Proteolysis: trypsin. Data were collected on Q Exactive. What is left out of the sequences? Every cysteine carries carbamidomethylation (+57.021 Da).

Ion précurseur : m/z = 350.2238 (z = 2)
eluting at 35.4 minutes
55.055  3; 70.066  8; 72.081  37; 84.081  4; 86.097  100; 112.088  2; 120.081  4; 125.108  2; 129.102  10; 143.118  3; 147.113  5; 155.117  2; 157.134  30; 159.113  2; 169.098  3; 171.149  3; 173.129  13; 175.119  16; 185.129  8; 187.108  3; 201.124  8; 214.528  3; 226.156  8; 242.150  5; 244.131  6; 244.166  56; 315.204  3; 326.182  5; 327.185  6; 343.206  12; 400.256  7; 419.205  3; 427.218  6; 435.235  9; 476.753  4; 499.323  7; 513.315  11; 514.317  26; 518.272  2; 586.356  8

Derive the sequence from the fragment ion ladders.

A neutral mass of 698.433 Da follows from the precursor at m/z 350.2238 with charge 2+.

The y ladder begins at 19.018 (water plus a proton) and is read from the C-terminus:
y1 147.113: +128.095 = K
y2 244.166: +97.053 = P
y(n) 400.256: +156.090 = possibly R, or G + V (order not shown)
y(n) 499.323: +99.067 = V
y(n) 586.356: +87.033 = S
Last y -> MH+ (whole peptide): 113.08 = L/I

From these steps alone: LSV[156.090 Da]PK. Each L may be isoleucine.

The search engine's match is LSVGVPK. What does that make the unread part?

156.090: GV, 156.090 by calculation
Peptide mass: 698.433 Da (calculated).

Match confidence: very strong
Marked peaks: 86.097 [L/I immonium], 244.166 [y2+], 72.081 [V immonium], 173.129 [a2+], 129.102 [y1-H2O+], 586.356 [y6+], 201.124 [b2+], 226.156 [y2-H2O+], 70.066 [P immonium], 499.323 [y5+], 400.256 [y4+], 244.131 [SVG internal], 147.113 [y1+], 84.081 [K-NH3 immonium], 187.108 [SV internal], 169.098 [SV-H2O internal], 159.113 [SV-CO internal]